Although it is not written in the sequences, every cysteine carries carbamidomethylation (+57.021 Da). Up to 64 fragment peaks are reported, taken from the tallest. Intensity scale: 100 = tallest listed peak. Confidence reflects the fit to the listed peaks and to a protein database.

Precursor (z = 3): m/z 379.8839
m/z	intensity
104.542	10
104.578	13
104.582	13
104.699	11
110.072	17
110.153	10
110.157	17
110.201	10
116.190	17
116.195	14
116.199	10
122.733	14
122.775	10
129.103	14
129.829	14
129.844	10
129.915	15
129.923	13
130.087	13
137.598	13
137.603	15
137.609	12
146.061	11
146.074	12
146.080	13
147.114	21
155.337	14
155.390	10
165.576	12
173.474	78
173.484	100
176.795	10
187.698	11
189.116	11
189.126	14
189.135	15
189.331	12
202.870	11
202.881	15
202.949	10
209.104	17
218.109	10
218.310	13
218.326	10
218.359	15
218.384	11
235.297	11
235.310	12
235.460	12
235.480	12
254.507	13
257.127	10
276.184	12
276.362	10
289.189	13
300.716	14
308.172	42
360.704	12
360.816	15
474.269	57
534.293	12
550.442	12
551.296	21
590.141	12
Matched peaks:
147.114 → y1
289.189 → y3
474.269 → y5
308.172 → b3
551.296 → b6
129.103 → y1-H2O
130.087 → y1-NH3
110.072 → imm. H
Candidate: VAHVSGIGQAAK
Match probability: 90%
Runners-up: none in contention
Modified residues: none
Elemental formula: C49H84N16O15
Theoretical neutral mass: 1136.6302 Da
Precursor mass error: -0.3 ppm
Explained intensity: 19%
Bond coverage: 5 of 11
Protein match: Pyruvate ferredoxin oxidoreductase, beta subunit (porB, Q72BR4)
Protein's organism: Nitratidesulfovibrio vulgaris
Residues whose order the peaks leave open: V1-H3, V4-G6, G8-Q9

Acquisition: Species of origin: Nitratidesulfovibrio vulgaris str. Hildenborough. Enzyme used for proteolysis: trypsin. Fragmentation: HCD; instrument: Orbitrap Fusion.